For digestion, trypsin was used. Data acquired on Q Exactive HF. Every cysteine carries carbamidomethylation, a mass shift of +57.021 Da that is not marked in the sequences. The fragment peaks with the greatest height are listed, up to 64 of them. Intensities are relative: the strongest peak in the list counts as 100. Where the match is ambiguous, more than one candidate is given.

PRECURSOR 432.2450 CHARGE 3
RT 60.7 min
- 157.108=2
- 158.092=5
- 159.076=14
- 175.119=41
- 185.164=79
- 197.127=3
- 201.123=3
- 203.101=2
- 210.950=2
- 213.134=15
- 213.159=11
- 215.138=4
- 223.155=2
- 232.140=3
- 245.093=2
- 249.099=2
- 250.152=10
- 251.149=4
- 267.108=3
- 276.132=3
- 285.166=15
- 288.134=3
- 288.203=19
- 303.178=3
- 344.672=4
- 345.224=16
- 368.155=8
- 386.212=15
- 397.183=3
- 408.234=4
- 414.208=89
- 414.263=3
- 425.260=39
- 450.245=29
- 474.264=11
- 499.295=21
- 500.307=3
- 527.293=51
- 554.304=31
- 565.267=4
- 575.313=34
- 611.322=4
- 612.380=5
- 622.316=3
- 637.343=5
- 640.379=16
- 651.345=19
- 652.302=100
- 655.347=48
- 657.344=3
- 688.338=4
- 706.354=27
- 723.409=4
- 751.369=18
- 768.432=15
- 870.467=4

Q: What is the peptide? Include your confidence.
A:
1. RQEILTEHIR | firm

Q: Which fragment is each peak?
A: [(175.12, "y1"), (288.20, "y2"), (425.26, "y3"), (213.13, "y3++"), (554.30, "y4"), (655.35, "y5"), (768.43, "y6"), (285.17, "b2"), (414.21, "b3"), (527.29, "b4"), (640.38, "b5"), (870.47, "b7"), (157.11, "y1-H2O"), (158.09, "y1-NH3"), (408.23, "y3-NH3"), (637.34, "y5-H2O"), (397.18, "b3-NH3"), (723.41, "b6-H2O"), (386.21, "a3"), (499.30, "a4"), (612.38, "a5"), (197.13, "int(LT-H2O)"), (215.14, "int(LT)"), (223.16, "int(HI-CO)"), (249.10, "int(EH-H2O)"), (251.15, "int(HI)"), (267.11, "int(EH)"), (368.16, "int(TEH)")]

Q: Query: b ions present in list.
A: b2, b3, b4, b5 and b7.

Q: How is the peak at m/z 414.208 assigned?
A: It is b3 at m/z 414.208: the first 3 residues (RQE), charge 1+.

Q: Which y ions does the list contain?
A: y1, y2, y3, y4, y5 and y6.